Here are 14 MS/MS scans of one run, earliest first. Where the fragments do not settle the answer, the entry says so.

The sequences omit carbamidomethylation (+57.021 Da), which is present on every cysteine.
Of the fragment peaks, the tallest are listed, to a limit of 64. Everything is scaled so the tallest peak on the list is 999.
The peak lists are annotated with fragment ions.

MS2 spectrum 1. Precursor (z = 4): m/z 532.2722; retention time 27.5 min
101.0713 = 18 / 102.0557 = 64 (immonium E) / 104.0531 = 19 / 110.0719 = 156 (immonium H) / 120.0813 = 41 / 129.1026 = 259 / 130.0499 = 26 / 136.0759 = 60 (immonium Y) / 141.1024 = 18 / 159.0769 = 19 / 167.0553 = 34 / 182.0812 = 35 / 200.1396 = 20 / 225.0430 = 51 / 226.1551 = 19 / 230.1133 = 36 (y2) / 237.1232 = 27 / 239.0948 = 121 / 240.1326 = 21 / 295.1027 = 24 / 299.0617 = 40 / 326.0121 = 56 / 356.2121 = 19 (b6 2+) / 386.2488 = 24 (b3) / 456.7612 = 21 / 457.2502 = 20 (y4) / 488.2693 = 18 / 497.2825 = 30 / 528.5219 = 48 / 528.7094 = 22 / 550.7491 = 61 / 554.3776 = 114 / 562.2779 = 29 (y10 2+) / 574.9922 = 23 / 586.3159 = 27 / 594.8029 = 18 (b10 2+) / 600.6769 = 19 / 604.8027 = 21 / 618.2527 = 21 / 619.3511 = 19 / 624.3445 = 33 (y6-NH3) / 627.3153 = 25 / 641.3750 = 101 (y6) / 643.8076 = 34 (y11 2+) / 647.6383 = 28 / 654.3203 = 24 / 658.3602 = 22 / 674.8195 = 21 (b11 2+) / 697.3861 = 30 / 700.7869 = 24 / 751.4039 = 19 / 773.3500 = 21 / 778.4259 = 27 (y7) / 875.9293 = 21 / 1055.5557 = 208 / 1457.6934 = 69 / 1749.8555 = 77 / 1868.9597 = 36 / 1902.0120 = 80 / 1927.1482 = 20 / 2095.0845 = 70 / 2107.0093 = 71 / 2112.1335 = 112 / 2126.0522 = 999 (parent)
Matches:
1) TRKPVEEYANCHLARAPN (confidence 0.90)
Bond coverage: 9 of 17
Protein's organism: Homo sapiens
Precursor neutral mass: 2125.060 Da
Residues the ladder does not order: T1-K3, P4-E6, A9-N10, L13-A14, R15-A16, P17-N18

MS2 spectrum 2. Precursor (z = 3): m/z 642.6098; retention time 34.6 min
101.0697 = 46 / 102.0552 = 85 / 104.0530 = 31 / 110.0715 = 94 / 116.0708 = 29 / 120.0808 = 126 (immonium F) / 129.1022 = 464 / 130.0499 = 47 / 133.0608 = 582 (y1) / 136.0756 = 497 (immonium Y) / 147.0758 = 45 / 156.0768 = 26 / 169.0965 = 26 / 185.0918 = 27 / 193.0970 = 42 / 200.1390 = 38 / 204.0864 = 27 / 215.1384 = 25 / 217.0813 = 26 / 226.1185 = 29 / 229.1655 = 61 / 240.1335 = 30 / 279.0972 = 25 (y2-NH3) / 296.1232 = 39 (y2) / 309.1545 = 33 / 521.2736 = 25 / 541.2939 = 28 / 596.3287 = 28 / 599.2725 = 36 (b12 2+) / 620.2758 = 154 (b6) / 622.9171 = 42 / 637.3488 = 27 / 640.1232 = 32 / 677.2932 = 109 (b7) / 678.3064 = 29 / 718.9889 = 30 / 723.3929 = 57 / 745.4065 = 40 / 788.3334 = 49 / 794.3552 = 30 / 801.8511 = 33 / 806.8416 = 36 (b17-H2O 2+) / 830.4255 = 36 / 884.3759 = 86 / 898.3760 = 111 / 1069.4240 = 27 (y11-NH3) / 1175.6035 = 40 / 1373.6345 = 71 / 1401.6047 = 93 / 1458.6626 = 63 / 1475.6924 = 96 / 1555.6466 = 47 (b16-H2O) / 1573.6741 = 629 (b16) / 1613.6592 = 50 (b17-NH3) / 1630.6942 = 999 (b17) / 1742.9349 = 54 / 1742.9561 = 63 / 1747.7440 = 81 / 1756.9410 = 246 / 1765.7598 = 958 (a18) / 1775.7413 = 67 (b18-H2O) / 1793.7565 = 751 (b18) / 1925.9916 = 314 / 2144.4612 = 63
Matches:
1) FRGGSDGYGSGRGFGDGYN (confidence 0.90)
Bond coverage: 6 of 18
Protein's organism: Homo sapiens
Precursor neutral mass: 1924.808 Da
Residues the ladder does not order: F1-D6, Y8-R12, G13-D16

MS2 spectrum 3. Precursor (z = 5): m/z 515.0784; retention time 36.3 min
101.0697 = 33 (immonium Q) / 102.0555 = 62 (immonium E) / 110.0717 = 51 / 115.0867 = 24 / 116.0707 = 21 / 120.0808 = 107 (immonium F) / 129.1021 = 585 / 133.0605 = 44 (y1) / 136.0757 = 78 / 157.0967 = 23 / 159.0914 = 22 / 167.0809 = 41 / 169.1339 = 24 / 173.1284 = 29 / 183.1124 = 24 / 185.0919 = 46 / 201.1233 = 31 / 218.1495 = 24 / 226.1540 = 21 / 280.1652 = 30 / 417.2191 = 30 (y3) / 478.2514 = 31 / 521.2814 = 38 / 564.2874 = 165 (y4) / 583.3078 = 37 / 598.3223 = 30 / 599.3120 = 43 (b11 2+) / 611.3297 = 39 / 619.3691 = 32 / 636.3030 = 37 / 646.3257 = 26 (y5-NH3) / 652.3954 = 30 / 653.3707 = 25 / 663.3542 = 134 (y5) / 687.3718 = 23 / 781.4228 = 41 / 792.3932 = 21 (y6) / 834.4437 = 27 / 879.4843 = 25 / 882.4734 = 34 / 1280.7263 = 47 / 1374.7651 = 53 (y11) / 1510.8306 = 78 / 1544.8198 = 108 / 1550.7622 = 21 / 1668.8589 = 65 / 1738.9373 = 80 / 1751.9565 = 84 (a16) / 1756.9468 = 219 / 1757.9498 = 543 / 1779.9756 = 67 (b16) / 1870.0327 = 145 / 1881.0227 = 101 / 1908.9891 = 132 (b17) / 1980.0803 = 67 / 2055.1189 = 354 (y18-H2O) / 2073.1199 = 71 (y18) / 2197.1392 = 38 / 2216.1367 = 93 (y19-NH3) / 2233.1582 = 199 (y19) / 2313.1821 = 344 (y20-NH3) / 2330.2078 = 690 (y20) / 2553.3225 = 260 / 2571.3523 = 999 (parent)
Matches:
1) [+42.0106]-AKPCGVRLSGEARKQVEVFRQN (confidence 0.90)
Bond coverage: 9 of 21
Protein's organism: Homo sapiens
Precursor neutral mass: 2570.356 Da
Residues the ladder does not order: A1-K2, G5-E11, A12-V16, R20-Q21

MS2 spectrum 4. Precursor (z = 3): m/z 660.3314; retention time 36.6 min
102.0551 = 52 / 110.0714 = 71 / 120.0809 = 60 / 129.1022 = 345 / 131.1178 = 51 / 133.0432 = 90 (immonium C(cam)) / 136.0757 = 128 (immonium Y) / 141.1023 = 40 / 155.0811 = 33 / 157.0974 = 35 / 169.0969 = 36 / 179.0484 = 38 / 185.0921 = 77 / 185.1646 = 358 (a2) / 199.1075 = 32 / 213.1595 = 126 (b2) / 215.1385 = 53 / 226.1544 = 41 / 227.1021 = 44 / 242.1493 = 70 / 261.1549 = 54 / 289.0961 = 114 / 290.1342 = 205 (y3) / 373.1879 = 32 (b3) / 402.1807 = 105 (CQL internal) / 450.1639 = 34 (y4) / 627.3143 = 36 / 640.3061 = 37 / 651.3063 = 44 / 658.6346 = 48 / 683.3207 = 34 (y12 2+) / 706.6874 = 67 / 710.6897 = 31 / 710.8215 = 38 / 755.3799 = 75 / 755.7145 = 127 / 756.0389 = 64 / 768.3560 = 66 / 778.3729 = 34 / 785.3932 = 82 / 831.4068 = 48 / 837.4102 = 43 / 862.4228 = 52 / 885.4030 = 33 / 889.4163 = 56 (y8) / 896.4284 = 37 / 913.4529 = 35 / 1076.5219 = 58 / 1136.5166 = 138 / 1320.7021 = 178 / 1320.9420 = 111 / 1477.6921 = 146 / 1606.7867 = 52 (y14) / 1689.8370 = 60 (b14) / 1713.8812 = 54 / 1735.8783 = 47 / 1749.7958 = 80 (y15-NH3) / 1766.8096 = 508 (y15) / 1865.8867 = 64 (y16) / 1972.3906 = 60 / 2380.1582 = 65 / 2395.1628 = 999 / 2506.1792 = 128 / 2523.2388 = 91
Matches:
1) LVCQLYQGKKPDVCPSS (confidence 0.90)
Bond coverage: 7 of 16
Protein's organism: Homo sapiens
Precursor neutral mass: 1977.972 Da
Residues the ladder does not order: Q4-L5, Y6-K9, K10-V13, P15-S17

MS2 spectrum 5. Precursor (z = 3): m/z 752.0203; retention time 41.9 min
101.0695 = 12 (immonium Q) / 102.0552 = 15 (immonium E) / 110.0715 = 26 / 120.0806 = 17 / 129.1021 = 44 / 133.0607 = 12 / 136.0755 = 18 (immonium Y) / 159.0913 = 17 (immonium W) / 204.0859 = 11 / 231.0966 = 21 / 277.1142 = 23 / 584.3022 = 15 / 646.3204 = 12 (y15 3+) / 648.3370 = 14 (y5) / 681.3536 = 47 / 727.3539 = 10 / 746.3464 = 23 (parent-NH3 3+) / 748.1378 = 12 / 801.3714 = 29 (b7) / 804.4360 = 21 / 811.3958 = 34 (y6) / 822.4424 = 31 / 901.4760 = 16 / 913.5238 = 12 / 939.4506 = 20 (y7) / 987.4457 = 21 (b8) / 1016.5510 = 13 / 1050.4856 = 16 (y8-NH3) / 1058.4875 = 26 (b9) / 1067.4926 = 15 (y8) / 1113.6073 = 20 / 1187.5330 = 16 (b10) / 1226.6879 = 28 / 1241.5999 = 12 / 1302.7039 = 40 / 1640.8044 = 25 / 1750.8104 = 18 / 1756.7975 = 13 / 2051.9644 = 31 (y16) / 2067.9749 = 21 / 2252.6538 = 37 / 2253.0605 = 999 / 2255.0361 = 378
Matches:
1) SDDDRVIWAEQQYEKERS (confidence 0.90)
Bond coverage: 9 of 17
Protein's organism: Homo sapiens
Precursor neutral mass: 2253.039 Da
Residues the ladder does not order: S1-D2, D4-I7, E14-S18

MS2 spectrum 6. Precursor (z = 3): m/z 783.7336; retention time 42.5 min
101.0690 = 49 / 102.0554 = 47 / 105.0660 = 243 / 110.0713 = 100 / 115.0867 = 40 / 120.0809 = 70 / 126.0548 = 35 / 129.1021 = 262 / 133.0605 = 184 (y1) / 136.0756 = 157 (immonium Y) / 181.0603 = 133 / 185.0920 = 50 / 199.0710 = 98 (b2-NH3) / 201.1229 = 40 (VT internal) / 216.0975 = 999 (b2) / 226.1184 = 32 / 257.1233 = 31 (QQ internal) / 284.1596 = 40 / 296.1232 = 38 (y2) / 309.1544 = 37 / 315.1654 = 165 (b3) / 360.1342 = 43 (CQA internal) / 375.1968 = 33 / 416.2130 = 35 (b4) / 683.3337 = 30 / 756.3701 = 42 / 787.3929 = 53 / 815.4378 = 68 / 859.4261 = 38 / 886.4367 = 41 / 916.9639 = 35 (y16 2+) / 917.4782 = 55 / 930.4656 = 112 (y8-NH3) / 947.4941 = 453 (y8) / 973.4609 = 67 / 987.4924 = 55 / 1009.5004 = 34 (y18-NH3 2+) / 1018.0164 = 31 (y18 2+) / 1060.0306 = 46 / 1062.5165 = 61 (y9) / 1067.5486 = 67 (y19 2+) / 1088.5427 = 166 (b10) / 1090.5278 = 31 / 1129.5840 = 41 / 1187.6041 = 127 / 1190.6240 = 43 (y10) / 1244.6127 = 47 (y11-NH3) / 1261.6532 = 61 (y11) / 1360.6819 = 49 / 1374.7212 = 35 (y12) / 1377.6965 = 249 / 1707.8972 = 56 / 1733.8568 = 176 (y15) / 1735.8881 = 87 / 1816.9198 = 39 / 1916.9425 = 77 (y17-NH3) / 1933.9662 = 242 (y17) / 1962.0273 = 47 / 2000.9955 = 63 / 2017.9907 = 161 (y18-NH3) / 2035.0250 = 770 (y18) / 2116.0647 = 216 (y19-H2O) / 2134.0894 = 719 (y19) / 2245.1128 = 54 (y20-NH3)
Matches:
1) SQVTTVCQALAKDPKLQQGYN (confidence 0.99)
Bond coverage: 12 of 20
Protein's organism: Homo sapiens
Precursor neutral mass: 2348.179 Da
Residues the ladder does not order: S1-Q2, C7-A9, P14-G19

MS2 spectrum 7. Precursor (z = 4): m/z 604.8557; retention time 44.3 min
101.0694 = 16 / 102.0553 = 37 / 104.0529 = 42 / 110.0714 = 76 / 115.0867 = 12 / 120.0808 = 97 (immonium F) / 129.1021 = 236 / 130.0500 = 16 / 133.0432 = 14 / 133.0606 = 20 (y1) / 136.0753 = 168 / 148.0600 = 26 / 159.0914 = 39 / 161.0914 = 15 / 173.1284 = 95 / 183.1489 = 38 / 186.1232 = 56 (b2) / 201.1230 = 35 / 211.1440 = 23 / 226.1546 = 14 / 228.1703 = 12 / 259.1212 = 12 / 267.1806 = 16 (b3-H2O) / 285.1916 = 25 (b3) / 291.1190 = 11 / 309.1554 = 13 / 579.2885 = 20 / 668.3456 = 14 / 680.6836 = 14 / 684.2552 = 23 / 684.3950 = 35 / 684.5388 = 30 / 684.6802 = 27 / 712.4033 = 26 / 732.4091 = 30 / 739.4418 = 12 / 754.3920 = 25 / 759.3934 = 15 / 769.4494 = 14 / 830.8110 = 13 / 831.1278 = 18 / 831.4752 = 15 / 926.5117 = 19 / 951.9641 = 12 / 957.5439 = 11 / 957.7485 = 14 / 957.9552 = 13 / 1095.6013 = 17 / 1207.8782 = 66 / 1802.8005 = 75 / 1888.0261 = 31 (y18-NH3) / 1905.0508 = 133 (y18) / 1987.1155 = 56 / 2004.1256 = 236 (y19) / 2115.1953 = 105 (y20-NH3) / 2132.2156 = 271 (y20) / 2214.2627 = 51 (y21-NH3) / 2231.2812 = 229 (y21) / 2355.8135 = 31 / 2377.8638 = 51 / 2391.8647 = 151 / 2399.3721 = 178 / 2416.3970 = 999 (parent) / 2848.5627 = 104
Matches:
1) GKVKVGVNGFGRIGRLVTRAAFN (confidence 0.60)
Precursor neutral mass: 2415.394 Da

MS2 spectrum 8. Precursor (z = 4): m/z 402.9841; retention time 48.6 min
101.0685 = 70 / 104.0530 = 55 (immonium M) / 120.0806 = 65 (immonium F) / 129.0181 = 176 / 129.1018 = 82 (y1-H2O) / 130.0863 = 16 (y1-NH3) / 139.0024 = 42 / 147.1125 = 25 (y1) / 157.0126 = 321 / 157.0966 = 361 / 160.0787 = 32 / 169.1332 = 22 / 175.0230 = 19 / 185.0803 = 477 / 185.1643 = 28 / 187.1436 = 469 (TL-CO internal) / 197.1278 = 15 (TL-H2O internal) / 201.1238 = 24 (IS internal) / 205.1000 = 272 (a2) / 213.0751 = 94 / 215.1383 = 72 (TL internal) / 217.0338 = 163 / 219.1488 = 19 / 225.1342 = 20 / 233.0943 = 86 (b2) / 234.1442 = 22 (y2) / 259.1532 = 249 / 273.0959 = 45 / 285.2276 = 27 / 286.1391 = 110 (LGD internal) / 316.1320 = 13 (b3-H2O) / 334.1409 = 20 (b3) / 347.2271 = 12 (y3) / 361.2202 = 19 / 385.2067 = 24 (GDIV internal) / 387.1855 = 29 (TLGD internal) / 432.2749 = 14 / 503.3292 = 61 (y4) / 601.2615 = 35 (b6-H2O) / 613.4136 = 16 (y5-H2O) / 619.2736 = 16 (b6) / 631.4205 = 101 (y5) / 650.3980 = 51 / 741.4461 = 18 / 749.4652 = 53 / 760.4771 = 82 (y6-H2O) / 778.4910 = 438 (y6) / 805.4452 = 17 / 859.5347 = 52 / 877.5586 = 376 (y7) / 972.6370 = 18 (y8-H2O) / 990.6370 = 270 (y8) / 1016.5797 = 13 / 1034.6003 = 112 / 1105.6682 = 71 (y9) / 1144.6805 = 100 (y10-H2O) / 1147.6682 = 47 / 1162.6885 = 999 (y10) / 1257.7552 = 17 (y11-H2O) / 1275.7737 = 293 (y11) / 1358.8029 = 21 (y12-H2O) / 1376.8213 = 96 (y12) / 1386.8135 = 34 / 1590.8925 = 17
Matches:
1) TMTLGDIVFKRISK (confidence 0.99)
Bond coverage: 12 of 13
Protein's organism: Homo sapiens
Precursor neutral mass: 1607.907 Da
Residues the ladder does not order: T1-M2

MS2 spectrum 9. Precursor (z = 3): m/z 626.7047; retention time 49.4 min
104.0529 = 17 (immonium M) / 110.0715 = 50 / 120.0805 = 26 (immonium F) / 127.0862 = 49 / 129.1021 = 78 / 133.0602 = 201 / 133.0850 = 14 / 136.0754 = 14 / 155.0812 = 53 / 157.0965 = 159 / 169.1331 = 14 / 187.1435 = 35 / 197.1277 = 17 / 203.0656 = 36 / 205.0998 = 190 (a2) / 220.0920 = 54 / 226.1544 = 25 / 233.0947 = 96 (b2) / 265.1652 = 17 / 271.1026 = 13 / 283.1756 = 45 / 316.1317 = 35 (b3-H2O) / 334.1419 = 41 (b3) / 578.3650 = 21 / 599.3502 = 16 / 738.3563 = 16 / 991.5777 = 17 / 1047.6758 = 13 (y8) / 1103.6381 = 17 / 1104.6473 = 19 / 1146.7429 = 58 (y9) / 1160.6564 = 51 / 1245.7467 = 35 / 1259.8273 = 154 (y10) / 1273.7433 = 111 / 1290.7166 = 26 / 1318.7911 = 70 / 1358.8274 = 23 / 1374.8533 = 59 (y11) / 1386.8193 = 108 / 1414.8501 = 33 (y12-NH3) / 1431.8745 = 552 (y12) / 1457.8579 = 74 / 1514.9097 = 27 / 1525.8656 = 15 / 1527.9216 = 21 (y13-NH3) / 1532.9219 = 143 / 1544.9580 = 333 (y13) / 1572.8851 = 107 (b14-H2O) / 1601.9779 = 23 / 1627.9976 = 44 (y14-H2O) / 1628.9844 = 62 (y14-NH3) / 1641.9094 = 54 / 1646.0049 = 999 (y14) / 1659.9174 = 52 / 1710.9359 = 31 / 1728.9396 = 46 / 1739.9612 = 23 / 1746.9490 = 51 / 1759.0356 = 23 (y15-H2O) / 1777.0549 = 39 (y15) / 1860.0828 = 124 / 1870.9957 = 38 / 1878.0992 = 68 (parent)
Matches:
1) TMTLGDIVFKRISKRI (confidence 0.99)
Bond coverage: 8 of 15
Protein's organism: Homo sapiens
Precursor neutral mass: 1877.092 Da
Residues the ladder does not order: F9-I16

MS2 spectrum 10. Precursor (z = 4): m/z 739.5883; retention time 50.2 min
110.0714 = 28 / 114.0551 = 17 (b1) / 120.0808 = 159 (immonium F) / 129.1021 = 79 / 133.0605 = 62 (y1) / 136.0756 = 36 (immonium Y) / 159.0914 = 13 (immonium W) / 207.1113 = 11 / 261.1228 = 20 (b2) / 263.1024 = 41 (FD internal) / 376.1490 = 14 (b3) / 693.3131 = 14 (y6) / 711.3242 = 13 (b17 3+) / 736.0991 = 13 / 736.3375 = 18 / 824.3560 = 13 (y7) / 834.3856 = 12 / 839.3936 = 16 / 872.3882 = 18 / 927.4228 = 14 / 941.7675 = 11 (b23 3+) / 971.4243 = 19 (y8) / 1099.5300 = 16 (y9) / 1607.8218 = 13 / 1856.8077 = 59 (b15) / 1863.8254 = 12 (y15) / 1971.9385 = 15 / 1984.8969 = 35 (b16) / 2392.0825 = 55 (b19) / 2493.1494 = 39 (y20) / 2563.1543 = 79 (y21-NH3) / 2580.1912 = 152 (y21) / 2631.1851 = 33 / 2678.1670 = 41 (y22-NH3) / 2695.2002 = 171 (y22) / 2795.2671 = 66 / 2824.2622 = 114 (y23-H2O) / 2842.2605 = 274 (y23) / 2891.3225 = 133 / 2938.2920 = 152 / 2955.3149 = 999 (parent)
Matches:
1) [+42.0106]-AFDSTWKVDRSENYDKFMEKM[+15.9949]GVN (confidence 0.80)
2) [+42.0106]-AFDSTWKVDRSENYDKFM[+15.9949]EKMGVN (confidence 0.10)
These differ only in where the modification sits.
Protein's organism: Homo sapiens
Precursor neutral mass: 2954.324 Da

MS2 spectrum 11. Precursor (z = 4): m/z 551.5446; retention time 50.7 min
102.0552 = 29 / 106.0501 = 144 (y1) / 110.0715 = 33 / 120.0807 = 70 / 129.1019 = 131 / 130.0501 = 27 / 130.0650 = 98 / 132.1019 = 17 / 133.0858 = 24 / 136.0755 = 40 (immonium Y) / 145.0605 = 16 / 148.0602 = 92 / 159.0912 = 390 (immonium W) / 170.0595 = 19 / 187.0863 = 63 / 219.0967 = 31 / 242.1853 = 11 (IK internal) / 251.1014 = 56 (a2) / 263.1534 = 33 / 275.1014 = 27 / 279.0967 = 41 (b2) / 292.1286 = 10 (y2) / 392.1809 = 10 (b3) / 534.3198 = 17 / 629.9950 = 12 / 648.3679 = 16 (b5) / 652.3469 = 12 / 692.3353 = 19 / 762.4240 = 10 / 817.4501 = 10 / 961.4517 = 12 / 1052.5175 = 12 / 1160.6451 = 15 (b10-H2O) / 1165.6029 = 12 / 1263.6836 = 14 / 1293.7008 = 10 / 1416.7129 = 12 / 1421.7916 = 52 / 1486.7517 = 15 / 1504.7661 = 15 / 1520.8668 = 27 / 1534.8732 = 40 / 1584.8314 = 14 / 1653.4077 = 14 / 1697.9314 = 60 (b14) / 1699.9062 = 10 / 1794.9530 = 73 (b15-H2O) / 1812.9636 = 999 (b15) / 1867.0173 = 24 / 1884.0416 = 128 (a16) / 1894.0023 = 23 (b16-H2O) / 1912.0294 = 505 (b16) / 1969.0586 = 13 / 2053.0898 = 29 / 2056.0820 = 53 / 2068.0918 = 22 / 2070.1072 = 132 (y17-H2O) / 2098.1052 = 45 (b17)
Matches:
1) DYIKKLMTKGRYSLDVWS (confidence 0.90)
Bond coverage: 7 of 17
Protein's organism: Homo sapiens
Precursor neutral mass: 2202.149 Da
Residues the ladder does not order: D1-Y2, L6-L14

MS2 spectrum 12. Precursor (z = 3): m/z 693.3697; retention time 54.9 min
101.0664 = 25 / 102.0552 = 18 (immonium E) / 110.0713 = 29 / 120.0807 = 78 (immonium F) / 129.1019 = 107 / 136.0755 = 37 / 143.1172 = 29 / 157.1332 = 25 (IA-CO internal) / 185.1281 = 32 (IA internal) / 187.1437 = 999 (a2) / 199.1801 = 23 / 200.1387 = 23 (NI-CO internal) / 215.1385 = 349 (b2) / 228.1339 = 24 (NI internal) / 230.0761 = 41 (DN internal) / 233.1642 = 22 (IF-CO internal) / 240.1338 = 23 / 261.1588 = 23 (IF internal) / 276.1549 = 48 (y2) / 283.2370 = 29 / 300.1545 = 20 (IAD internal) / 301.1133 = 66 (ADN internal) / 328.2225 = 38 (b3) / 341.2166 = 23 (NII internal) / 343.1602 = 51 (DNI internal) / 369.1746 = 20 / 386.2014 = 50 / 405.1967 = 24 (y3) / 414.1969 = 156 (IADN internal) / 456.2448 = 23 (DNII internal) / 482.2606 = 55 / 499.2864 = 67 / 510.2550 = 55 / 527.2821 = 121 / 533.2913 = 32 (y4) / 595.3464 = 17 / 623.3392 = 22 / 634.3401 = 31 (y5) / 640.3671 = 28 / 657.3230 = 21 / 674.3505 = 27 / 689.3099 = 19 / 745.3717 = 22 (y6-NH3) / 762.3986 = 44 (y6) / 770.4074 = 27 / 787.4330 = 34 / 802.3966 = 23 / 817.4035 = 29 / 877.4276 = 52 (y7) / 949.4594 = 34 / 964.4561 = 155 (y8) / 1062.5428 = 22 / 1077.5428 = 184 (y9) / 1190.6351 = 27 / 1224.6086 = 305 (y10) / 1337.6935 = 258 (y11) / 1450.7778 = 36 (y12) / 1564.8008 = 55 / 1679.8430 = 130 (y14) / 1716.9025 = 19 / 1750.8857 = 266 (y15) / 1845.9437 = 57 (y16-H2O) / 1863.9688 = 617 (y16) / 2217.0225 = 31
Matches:
1) TIIADNIIFLSDQTKEKE (confidence 0.99)
Bond coverage: 14 of 17
Protein's organism: Homo sapiens
Precursor neutral mass: 2077.087 Da
Residues the ladder does not order: T1-I2, D5-N6, K17-E18

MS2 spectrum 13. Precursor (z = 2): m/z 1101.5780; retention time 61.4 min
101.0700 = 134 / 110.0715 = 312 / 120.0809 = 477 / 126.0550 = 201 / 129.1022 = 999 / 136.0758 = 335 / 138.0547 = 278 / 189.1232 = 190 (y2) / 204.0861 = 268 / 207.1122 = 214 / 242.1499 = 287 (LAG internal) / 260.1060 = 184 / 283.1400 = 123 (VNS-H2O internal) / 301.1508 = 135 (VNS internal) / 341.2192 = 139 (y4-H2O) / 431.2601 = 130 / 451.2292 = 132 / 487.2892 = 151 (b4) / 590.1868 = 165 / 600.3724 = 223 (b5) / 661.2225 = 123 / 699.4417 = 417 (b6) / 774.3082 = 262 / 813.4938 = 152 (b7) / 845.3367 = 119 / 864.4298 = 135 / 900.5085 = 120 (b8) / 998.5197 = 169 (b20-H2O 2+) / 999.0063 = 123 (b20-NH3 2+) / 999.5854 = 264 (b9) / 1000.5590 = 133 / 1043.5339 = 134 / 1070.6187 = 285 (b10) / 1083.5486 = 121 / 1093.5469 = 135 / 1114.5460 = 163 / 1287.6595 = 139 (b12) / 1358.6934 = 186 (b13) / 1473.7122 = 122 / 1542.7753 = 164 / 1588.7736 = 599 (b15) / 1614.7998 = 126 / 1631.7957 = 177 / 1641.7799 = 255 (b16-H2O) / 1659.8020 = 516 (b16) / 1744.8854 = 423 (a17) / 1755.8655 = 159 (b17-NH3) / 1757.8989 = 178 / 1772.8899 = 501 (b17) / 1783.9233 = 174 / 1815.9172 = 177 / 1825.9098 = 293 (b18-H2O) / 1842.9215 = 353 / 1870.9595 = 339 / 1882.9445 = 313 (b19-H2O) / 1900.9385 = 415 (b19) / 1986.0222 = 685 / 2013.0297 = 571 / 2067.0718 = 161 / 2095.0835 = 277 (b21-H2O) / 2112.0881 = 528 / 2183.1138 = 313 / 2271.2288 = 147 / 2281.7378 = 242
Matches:
1) [+42.0106]-TSKKLVNSVAGCADDALAGLVA (confidence 0.98)
Bond coverage: 14 of 21
Protein's organism: Homo sapiens
Precursor neutral mass: 2201.141 Da
Residues the ladder does not order: T1-K4, G11-C12, A18-G19, V21-A22

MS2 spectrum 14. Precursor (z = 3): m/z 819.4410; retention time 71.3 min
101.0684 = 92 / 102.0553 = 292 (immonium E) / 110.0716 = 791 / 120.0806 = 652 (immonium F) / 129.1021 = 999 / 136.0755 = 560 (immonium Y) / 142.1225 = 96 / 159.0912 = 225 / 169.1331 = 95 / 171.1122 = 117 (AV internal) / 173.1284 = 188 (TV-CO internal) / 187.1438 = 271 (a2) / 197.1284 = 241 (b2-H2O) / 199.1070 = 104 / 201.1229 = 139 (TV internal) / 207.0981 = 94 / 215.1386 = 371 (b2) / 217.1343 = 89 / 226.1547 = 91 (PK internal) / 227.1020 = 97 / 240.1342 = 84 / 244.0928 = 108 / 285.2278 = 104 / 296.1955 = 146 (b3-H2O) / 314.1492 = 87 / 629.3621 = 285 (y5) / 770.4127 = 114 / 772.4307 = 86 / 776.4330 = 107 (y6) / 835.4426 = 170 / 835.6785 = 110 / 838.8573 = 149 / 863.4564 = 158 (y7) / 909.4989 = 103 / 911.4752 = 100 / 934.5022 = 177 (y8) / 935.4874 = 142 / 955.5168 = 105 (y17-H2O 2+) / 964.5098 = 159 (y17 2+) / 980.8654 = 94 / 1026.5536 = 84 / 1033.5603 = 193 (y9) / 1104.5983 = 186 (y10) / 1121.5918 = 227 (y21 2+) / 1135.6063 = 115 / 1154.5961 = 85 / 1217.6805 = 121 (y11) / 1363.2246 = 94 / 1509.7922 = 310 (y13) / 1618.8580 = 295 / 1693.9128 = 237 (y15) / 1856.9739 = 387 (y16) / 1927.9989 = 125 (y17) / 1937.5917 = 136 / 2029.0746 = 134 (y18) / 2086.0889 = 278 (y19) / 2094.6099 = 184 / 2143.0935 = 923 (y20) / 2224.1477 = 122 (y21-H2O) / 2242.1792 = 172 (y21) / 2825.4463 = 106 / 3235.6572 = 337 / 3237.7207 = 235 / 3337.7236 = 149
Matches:
1) LTVGGTAYAIYELAVASFPKKQE (confidence 0.99)
Bond coverage: 15 of 22
Protein's organism: Homo sapiens
Precursor neutral mass: 2455.301 Da
Residues the ladder does not order: L1-T2, A9-I10, Y11-E12, P19-E23

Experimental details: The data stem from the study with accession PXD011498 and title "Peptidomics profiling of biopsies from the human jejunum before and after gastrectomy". The sample was sourced from Homo sapiens. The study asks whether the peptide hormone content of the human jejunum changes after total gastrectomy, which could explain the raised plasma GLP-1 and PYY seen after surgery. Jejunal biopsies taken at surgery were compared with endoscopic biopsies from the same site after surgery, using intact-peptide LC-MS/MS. The sample: material: jejunum biopsy tissue; extract: peptides, guanidine HCl homogenate, acetonitrile precipitation, HLB solid phase extraction, reduced and alkylated. Take into account that no protease digestion was applied to these peptides. Spectrometer: Q Exactive.